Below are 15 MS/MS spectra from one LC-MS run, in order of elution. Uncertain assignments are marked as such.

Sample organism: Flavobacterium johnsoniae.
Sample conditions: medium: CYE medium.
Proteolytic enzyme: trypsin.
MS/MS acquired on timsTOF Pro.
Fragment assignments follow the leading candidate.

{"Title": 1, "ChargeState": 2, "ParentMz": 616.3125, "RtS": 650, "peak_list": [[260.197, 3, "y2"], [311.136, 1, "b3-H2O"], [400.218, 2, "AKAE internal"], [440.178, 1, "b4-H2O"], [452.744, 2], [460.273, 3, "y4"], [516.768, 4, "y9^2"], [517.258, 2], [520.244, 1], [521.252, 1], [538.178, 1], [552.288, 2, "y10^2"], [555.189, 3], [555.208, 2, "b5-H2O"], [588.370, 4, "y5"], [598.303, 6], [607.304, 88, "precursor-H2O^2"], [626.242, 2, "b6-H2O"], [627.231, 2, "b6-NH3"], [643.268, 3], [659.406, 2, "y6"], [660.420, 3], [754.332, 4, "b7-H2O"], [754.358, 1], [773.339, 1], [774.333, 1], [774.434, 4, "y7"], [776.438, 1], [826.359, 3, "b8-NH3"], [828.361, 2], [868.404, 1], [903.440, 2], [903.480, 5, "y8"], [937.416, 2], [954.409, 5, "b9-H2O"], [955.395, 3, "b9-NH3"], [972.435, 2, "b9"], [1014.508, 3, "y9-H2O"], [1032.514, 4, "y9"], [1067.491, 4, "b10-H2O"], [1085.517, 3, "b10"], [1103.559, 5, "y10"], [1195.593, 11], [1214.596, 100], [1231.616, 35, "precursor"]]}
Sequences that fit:
1. QAEEDAKAELK, high, 99%
Molecular formula: C51H86N14O21
Calculated mass: 1230.6092 Da
Bonds covered: 9 of 10
Protein: Elongation factor Ts (tsf, A5FJI4)
Residues: 244-254
Measured neutral mass: 1230.610 Da
Residues whose order the peaks leave open: A8-E9

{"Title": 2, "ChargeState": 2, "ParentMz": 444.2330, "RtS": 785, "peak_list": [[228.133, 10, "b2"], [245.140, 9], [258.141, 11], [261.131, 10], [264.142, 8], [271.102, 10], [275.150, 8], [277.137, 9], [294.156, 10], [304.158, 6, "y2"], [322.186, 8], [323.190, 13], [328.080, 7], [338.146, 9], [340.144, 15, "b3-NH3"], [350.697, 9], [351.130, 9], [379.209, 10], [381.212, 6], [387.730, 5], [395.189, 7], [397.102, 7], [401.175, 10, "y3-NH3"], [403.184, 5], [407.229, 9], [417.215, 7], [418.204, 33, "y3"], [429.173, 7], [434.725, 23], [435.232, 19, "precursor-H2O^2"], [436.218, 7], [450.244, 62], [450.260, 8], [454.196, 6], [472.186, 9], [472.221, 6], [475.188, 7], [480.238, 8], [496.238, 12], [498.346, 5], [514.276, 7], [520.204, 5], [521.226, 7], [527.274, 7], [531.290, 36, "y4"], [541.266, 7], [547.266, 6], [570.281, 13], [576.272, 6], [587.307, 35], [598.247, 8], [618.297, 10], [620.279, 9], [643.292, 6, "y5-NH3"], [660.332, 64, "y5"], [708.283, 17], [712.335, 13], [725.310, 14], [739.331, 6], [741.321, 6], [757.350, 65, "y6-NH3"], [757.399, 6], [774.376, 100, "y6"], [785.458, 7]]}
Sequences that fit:
1. LNELNER, low, 50%
2. LNEINER, low, 50%
Measured neutral mass: 886.451 Da

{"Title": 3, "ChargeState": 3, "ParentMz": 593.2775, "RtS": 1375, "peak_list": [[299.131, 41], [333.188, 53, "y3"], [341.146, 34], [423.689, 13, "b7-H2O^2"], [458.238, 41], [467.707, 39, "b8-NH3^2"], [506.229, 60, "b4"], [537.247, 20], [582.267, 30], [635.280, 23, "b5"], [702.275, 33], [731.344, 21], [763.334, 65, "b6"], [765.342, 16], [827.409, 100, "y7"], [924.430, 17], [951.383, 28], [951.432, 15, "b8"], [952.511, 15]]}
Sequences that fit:
1. ARYDEQTSPYYAASR, fairly high, 90%
Molecular formula: C77H112N22O27
Calculated mass: 1776.8067 Da
Bonds covered: 5 of 14
Measured neutral mass: 1776.811 Da
Residues whose order the peaks leave open: A1-D4, T7-S8, P9-A12, A13-R15

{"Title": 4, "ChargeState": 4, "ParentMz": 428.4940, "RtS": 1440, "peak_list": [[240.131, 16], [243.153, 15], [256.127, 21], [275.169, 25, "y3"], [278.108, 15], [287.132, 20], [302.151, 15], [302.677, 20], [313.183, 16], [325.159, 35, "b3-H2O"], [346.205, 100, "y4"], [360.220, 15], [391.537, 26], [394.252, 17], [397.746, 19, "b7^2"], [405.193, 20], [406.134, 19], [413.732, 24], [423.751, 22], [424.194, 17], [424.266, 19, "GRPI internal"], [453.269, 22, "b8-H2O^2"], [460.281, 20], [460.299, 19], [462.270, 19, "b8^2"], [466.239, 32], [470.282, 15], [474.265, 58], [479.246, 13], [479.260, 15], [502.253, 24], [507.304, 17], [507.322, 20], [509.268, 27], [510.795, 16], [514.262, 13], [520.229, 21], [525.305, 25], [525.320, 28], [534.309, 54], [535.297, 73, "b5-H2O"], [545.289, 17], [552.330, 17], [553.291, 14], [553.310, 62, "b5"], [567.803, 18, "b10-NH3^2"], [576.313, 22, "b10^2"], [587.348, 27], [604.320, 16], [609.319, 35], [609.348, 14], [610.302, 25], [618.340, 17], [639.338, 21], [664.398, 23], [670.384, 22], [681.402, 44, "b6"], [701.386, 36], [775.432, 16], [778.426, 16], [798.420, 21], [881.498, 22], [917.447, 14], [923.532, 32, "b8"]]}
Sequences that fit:
1. EGRPIKIENNTIAGAK, fairly high, 90%
Molecular formula: C73H127N23O24
Calculated mass: 1709.9424 Da
Bonds covered: 7 of 15
Protein: Quinol:cytochrome c oxidoreductase iron-sulfur protein (SAMN05444388_101280, A0A1M5G6W1)
Residues: 114-129
Measured neutral mass: 1709.947 Da
Residues whose order the peaks leave open: E1-I5, T11-I12, G14-K16

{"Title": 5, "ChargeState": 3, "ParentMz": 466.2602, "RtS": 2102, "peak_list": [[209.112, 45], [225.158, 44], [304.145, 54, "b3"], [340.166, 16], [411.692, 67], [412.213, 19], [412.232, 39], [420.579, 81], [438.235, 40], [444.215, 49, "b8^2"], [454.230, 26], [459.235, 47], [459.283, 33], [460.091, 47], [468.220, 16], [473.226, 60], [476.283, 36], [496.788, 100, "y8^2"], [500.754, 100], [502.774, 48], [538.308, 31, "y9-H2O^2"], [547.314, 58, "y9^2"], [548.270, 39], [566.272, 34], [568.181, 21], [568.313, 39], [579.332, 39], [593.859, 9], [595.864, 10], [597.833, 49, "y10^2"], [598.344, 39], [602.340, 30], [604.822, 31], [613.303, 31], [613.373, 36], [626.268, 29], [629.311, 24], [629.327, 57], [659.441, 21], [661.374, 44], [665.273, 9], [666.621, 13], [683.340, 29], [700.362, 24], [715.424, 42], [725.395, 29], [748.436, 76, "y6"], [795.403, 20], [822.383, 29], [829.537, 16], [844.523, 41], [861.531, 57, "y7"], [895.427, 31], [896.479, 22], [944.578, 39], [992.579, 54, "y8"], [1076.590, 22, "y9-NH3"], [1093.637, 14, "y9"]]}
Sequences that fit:
1. TTTTMLTHHLLK, high, 99%
Molecular formula: C61H105N17O18S
Calculated mass: 1395.7544 Da
Bonds covered: 6 of 11
Protein: UDP-N-acetylmuramoylalanine--D-glutamate ligase (murD, A5FIY1)
Residues: 113-124
Measured neutral mass: 1395.759 Da
Residues whose order the peaks leave open: T7-H8, H9-K12

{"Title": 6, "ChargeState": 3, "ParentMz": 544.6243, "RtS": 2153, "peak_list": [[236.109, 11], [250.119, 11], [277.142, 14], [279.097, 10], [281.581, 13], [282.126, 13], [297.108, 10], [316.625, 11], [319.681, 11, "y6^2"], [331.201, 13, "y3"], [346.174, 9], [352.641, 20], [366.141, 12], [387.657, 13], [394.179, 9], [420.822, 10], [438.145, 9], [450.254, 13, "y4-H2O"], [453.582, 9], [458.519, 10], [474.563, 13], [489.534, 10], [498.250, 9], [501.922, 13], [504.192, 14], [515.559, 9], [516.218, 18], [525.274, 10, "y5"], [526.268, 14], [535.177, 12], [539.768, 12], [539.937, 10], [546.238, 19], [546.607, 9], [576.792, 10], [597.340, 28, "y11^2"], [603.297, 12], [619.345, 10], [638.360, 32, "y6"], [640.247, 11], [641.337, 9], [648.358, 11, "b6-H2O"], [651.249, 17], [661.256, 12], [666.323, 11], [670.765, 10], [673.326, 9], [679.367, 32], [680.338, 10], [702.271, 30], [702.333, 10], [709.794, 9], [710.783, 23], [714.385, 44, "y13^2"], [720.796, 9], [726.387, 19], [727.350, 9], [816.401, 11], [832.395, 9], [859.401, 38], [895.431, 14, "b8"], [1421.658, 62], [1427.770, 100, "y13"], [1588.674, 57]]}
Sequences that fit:
1. GFAYVKDNVIGHPSK, fairly high, 90%
Molecular formula: C75H114N20O21
Calculated mass: 1630.8467 Da
Bonds covered: 6 of 14
Protein: Protein BatD (SAMN05444388_10997, A0A1M5S3V5)
Residues: 356-370
Measured neutral mass: 1630.851 Da
Residues whose order the peaks leave open: G1-F2, A3-Y4, V5-N8, G11-H12, P13-K15

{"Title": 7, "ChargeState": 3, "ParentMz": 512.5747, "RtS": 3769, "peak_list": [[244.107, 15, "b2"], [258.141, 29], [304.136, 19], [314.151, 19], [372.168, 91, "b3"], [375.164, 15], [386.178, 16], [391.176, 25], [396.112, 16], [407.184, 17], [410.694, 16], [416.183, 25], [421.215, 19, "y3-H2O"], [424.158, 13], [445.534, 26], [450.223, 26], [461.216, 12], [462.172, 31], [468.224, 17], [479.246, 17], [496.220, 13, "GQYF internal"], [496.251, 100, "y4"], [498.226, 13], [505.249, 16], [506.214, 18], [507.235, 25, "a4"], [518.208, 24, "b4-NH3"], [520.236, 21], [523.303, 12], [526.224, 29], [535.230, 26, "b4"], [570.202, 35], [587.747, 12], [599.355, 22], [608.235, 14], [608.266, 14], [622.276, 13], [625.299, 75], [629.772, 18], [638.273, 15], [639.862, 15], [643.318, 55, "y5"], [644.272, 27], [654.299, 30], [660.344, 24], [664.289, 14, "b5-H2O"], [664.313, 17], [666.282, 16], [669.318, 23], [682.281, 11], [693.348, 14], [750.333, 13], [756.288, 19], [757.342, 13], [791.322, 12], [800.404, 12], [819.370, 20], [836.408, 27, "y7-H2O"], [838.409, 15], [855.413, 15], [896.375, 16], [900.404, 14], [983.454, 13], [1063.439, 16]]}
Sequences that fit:
1. WGQYFPNFGTYR, fairly high, 90%
Molecular formula: C75H94N18O18
Calculated mass: 1534.6993 Da
Bonds covered: 5 of 11
Measured neutral mass: 1534.702 Da
Residues whose order the peaks leave open: W1-G2, F5-N7, G9-R12

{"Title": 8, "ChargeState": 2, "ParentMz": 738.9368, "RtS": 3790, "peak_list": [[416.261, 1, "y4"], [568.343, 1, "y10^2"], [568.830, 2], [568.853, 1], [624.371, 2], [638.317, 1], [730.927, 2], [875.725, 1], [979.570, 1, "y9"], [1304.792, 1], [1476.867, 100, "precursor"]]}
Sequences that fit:
1. LIDREILHALAGR, fairly high, 90%
Molecular formula: C65H113N21O18
Calculated mass: 1475.8572 Da
Bonds covered: 3 of 12
Protein: Polyphosphate kinase (ppk, A0A1M5IBI1)
Residues: 513-525
Measured neutral mass: 1475.859 Da
Residues whose order the peaks leave open: L1-D3, E5-A9, L10-R13

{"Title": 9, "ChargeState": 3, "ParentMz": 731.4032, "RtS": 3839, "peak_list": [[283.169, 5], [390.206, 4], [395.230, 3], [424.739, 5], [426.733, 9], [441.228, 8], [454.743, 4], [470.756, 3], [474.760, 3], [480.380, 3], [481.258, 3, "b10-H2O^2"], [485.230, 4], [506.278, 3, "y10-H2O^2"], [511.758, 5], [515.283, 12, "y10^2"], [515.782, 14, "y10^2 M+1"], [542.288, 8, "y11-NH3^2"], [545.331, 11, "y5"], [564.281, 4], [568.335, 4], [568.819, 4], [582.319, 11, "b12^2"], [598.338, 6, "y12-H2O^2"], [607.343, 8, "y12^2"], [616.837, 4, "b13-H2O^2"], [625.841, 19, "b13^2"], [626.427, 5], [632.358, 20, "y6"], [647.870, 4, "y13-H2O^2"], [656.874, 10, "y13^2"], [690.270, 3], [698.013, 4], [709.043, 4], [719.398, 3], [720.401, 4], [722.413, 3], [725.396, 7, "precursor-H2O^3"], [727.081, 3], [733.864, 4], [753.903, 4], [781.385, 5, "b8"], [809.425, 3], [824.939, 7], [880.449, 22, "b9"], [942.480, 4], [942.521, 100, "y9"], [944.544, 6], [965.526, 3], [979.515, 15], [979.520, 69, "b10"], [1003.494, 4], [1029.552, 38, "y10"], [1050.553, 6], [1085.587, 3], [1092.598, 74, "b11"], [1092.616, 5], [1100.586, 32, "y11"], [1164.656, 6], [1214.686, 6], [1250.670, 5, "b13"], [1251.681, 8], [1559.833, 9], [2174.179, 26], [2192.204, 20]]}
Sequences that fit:
1. ASILHSDGVVIASPNVSPSLTK, fairly high, 90%
Molecular formula: C96H162N26O32
Calculated mass: 2191.1848 Da
Bonds covered: 8 of 21
Protein: starch synthase (SAMN05444388_10816, A0A1M5R6K8)
Residues: 216-237
Measured neutral mass: 2191.188 Da
Residues whose order the peaks leave open: A1-G8, P14-V16, P18-K22

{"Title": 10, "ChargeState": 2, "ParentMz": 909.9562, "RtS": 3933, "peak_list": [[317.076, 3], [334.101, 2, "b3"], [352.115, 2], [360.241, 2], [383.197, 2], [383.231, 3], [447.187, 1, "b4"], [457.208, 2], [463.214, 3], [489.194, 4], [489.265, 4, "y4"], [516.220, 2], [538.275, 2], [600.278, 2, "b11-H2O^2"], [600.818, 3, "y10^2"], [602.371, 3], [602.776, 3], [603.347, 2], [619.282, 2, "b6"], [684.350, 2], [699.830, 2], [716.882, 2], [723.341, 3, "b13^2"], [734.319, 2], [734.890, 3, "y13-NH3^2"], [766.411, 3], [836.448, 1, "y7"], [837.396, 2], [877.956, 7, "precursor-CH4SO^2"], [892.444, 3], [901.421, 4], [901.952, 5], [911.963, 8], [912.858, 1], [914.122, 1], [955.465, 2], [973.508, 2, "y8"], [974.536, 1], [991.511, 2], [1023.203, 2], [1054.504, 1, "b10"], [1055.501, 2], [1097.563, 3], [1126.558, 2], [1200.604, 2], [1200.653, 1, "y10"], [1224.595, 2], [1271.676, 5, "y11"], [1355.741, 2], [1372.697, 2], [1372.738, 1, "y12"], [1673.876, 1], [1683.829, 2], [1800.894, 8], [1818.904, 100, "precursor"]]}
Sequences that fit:
1. M(+15.99)GELTANLHAYIDQVK, fairly high, 90%
Molecular formula: C79H127N21O26S
Calculated mass: 1817.8982 Da
Bonds covered: 9 of 15
Protein: DUF3570 domain-containing protein (SAMN05444388_12510, A0A1M5W928)
Residues: 163-178
Measured neutral mass: 1817.898 Da
Residues whose order the peaks leave open: M1-E3, N7-L8, Y11-I12, Q14-K16

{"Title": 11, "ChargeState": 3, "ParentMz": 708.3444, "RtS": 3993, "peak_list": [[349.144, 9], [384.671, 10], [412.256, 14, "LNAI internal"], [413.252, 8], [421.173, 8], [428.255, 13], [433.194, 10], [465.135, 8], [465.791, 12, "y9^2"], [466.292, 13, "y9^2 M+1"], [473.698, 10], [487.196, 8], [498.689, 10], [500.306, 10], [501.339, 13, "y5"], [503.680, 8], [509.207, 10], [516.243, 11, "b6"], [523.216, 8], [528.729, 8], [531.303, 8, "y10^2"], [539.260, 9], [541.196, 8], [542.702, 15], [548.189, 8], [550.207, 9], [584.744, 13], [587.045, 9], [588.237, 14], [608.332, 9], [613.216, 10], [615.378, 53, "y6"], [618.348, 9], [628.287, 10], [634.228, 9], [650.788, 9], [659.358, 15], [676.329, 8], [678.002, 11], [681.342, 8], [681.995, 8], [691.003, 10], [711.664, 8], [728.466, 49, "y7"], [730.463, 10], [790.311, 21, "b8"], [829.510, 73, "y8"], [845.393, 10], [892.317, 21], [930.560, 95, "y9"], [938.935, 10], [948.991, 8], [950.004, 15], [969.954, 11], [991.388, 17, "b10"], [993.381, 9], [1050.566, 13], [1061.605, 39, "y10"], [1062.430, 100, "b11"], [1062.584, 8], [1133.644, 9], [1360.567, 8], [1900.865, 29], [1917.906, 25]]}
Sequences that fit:
1. AVGSNSNC(+57.02)SNAMTTLNAIVAK, fairly high, 90%
Molecular formula: C85H147N27O32S2
Calculated mass: 2122.0147 Da
Bonds covered: 9 of 20
Protein: Glutamine synthetase type III (BKM63_12630, A0A1J7BRR6)
Residues: 475-495
Measured neutral mass: 2122.011 Da
Residues whose order the peaks leave open: A1-S6, N7-C8, S9-N10, A17-K21

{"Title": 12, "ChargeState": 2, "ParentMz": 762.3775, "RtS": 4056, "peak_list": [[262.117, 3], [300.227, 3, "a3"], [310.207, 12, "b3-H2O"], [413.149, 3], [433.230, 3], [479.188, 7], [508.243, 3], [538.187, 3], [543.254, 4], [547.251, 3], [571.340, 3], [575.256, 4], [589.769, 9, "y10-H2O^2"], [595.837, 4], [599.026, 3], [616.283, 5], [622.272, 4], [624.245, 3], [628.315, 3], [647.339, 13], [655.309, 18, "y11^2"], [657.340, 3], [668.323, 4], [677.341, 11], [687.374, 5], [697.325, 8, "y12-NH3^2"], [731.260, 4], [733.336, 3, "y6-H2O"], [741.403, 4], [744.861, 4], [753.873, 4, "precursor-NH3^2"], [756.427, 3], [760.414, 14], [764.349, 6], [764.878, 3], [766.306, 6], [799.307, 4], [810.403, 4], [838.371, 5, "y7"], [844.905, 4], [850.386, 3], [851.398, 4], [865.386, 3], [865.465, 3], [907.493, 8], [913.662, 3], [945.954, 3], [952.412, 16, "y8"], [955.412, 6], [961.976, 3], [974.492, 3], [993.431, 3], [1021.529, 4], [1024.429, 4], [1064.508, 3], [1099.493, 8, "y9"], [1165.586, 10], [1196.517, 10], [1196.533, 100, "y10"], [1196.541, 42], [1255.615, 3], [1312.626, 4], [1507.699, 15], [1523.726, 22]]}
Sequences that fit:
1. ITIPFNSEADFNR, fairly high, 90%
Molecular formula: C68H102N18O22
Calculated mass: 1522.7416 Da
Bonds covered: 5 of 12
Protein: Chromosome partitioning protein, ParB family (SAMN05444388_103186, A0A1M7DPR8)
Residues: 283-295
Measured neutral mass: 1522.740 Da
Residues whose order the peaks leave open: I1-T2, S7-R13

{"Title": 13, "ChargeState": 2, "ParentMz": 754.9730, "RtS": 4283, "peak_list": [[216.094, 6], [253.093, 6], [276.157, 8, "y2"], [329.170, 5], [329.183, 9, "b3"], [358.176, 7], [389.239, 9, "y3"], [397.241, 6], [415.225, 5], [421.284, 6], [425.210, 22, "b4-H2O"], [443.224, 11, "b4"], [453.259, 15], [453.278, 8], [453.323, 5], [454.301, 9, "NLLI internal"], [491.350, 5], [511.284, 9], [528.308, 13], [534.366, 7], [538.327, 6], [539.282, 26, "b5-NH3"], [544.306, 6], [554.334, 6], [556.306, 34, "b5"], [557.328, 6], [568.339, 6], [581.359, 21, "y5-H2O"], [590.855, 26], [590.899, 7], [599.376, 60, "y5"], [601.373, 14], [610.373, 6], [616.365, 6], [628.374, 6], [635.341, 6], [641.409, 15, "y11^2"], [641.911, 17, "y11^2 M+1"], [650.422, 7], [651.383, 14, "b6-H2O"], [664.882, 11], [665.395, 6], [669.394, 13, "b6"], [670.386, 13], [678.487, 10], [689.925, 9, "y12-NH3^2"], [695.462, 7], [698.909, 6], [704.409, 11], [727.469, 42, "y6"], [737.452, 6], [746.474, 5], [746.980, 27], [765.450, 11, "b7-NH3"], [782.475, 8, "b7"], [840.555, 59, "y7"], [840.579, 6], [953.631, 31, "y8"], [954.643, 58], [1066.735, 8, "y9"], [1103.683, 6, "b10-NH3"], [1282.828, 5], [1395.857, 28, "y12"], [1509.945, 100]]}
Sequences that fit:
1. INTNLLIKPLLEK, high, 99%
Molecular formula: C70H125N17O19
Calculated mass: 1507.9338 Da
Bonds covered: 10 of 12
Protein: WGR domain protein (Fjoh_4733, A5FAP3)
Residues: 616-628
Measured neutral mass: 1507.931 Da
Residues whose order the peaks leave open: P9-L10, E12-K13

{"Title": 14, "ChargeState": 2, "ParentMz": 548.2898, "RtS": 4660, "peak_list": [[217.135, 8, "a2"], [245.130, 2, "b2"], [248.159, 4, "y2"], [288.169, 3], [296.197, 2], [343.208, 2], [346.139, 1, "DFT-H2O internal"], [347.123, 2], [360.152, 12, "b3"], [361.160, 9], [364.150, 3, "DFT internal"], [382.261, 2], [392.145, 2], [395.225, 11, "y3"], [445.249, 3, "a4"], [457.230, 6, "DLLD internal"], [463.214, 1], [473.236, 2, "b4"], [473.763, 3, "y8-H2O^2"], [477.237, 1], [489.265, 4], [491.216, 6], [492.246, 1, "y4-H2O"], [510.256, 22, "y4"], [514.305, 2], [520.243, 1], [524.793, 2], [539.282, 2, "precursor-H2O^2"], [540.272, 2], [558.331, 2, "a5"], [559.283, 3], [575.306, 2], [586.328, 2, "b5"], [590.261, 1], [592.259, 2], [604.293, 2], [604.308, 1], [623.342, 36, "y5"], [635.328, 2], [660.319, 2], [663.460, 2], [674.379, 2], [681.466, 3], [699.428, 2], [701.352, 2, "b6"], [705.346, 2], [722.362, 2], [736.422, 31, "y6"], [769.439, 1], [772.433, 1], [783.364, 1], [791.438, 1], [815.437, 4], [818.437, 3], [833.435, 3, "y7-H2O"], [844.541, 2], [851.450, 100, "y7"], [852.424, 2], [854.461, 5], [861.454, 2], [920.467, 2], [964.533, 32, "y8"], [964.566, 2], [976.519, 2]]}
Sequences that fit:
1. MLDLLDFTK, high, 99%
Molecular formula: C50H82N10O15S
Calculated mass: 1094.5682 Da
Bonds covered: 7 of 8
Measured neutral mass: 1094.565 Da
Residues whose order the peaks leave open: T8-K9

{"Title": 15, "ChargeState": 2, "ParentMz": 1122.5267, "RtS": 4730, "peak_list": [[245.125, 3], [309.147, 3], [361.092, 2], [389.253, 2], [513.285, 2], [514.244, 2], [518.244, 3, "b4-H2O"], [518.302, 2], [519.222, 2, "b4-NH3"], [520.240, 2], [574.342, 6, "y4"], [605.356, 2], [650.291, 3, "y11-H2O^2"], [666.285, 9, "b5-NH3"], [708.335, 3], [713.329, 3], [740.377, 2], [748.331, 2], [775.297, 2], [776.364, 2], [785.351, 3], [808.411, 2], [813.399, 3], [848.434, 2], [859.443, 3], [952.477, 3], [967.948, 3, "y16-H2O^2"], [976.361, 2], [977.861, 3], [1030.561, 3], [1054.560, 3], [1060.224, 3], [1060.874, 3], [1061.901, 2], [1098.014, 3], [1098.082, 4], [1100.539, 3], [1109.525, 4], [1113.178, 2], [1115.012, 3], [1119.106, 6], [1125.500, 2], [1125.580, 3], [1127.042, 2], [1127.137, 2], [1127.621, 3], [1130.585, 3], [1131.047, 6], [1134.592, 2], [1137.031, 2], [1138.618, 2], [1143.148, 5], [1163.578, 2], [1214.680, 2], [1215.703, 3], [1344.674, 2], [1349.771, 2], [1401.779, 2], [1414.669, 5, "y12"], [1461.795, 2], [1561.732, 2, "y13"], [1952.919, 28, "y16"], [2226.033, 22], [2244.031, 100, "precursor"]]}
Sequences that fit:
1. QYPFFFPEGNDDNVWLQK, low, 60%
Measured neutral mass: 2243.039 Da